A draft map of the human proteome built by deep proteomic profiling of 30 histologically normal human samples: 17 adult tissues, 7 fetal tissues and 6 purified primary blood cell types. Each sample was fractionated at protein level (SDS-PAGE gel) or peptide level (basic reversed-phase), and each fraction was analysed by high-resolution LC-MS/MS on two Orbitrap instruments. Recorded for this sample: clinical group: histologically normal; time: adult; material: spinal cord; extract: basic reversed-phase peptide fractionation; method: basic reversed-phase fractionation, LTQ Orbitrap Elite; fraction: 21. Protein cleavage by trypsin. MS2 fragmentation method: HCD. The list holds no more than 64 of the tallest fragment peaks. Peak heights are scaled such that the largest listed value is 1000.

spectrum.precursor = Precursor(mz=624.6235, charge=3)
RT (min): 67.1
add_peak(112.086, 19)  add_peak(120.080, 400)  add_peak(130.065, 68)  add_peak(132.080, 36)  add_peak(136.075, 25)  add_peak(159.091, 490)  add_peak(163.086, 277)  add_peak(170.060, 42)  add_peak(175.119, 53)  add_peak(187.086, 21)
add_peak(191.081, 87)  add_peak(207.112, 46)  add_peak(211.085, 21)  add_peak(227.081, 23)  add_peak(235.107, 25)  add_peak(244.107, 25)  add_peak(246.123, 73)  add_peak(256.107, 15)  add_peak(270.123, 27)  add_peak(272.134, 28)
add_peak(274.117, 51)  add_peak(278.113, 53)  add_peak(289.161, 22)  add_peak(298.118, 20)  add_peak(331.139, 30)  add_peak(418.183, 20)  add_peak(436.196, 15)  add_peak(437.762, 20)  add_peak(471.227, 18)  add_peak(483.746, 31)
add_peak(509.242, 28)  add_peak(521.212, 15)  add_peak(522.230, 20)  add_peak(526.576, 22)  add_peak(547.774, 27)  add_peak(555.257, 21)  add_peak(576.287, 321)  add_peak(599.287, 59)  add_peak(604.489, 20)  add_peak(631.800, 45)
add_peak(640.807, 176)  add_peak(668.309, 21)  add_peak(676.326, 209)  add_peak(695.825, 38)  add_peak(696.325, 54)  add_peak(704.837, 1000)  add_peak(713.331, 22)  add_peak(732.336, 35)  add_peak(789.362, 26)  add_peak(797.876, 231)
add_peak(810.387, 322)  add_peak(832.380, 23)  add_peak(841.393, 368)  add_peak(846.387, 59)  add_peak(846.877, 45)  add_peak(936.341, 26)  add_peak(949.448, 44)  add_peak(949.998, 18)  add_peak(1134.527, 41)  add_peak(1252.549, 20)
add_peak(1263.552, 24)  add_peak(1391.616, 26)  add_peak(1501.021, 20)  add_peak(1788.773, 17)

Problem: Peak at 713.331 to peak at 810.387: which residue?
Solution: Measured gap 97.056 versus residue mass 97.053: a match to proline (P).

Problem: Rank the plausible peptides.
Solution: [Carbamyl]-FSWGAEGQRPGFGYGGR
Confidence in the match: firm

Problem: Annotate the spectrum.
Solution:
mz,ion
175.119,y1
289.161,y3
509.242,y5
713.331,y7
810.387,y8
483.746,y9 2+
547.774,y10 2+
576.287,y11 2+
640.807,y12 2+
676.326,y13 2+
704.837,y14 2+
797.876,y15 2+
841.393,y16 2+
191.081,b1
278.113,b2
521.212,b4
272.134,y3-NH3
631.800,y12-H2O 2+
695.825,y14-H2O 2+
696.325,y14-NH3 2+
789.362,y15-NH3 2+
832.380,y16-H2O 2+
163.086,a1
436.196,a3
244.107,int. WG
246.123,int. SW-CO
256.107,int. SW-H2O
274.117,int. SW
331.139,int. SWG
471.227,int. EGQR
522.230,int. PGFGY
112.086,imm(R-NH3)
120.080,imm(F)
136.075,imm(Y)
159.091,imm(W)

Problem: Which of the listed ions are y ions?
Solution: y1, y3, y5, y7, y8, y9, y10, y11, y12, y13, y14, y15 and y16.

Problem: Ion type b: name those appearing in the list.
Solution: b1, b2 and b4.

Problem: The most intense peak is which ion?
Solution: The ion observed at m/z 704.837 is y14 2+. It represents the last 14 residues (GAEGQRPGFGYGGR), charge 2+.